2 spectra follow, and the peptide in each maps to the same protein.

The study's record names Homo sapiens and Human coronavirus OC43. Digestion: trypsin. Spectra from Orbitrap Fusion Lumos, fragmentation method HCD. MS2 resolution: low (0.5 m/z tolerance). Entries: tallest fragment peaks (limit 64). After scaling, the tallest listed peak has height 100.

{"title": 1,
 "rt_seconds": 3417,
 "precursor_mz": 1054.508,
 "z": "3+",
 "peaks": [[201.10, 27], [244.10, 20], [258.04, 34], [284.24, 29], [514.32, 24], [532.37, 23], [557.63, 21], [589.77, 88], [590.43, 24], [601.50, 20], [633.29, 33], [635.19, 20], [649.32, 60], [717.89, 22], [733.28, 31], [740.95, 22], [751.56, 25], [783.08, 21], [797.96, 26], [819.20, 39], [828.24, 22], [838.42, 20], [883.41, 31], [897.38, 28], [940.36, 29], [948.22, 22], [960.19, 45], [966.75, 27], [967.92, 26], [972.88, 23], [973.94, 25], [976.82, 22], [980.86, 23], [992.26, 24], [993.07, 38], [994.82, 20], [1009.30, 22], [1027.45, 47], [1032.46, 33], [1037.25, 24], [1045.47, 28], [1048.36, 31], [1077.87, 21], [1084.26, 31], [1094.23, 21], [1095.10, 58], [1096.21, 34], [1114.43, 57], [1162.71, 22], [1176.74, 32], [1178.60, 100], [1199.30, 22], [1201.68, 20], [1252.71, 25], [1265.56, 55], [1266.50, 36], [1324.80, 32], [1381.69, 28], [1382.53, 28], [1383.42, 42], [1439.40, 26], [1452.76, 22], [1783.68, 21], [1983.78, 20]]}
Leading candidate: SLGLALTHSFGPSLADTDLSPM(ox)DGISTC(cam)GPK
Estimated confidence: almost certain
Fragment ions:
ion	m/z
b2	201.10
y2	244.10
b3	258.04
b10^2	514.32
y11^2	589.77
y12^2	633.29
b13^2	635.19
y6	649.32
b15-H2O^2	717.89
y15^2	797.96
y8	819.20
b18-H2O^2	883.41
b20^2	992.26
b10	1027.45
prec-H2O^3	1048.36
b22^2	1114.43
y11	1178.60
y12	1265.56
y12+i	1266.50
b14	1381.69
b14+i	1382.53
b15 or y28^2	1452.76
b18	1783.68
b20	1983.78

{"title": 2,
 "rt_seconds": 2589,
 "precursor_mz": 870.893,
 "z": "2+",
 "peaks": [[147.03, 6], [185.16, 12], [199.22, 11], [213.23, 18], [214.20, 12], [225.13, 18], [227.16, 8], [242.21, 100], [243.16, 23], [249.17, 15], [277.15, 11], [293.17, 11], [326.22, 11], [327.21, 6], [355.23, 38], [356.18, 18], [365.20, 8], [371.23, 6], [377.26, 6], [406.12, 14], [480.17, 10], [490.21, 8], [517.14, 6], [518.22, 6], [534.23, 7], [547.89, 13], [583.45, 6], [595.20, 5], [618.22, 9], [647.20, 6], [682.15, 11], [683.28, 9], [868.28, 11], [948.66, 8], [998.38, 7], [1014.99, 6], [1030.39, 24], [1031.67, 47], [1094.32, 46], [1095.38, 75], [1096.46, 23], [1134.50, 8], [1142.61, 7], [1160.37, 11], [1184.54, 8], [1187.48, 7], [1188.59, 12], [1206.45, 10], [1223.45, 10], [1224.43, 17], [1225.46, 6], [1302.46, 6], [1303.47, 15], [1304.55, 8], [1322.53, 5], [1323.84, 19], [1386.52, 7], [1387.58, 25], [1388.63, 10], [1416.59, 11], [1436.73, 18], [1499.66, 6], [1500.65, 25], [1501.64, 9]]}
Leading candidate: LQLYEPEWSDDM(ox)AK
Estimated confidence: almost certain
Fragment ions:
ion	m/z
y1	147.03
b2-NH3	225.13
b2	242.21
b3	355.23
y3	365.20
y4	480.17
b4	518.22
y9^2	547.89
y5	595.20
b5	647.20
y6	682.15
y7	868.28
y9	1094.32
y10-NH3	1206.45
y10	1223.45
y11	1386.52
y12	1499.66

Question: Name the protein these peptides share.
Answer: Neuron navigator 1 (NAV1, Q8NEY1, Homo sapiens).